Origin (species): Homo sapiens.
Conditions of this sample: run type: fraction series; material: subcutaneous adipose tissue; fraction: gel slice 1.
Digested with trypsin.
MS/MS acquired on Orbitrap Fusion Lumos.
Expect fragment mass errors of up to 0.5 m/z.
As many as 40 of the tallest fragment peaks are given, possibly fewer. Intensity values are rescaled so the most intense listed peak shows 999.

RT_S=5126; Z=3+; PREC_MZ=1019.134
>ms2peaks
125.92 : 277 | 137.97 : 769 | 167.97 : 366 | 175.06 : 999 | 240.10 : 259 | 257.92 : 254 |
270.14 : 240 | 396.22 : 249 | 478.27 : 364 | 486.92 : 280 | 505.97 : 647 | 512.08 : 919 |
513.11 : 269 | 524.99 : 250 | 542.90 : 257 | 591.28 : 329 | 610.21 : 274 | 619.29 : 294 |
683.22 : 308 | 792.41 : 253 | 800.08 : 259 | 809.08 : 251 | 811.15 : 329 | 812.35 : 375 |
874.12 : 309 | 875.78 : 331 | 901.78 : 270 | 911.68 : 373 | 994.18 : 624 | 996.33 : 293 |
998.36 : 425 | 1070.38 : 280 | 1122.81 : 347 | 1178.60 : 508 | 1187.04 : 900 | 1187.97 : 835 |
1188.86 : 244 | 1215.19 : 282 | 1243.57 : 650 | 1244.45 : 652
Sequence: GVM(ox)EHLEQQAQGFPEEFRDSPDVTHR
Match probability: 0.90
Modifications: oxidation on M3
Formula: C130H195N39O45S
Theoretical neutral mass: 3054.3890 Da
Explained intensity: 40%
Bond coverage: 7 of 25
From protein: Spectrin beta chain, erythrocytic (SPTB, P11277)
Taxon: Homo sapiens
Matched peaks: 175.06 [y(1)], 512.08 [y(4)], 1187.04 [y(20)^2+], 1243.57 [y(21)^2+], 994.18 [y(17)^2+ or y(25)-H2O^3+], 812.35 [b(7)], 1122.81 [y(19)^2+ or b(19)^2+], 811.15 [y(7)], 683.22 [b(6)], 1215.19 [b(21)^2+], 610.21 [y(5)-NH3], 513.11 [y(4) isotope], 396.22 [y(3)-NH3]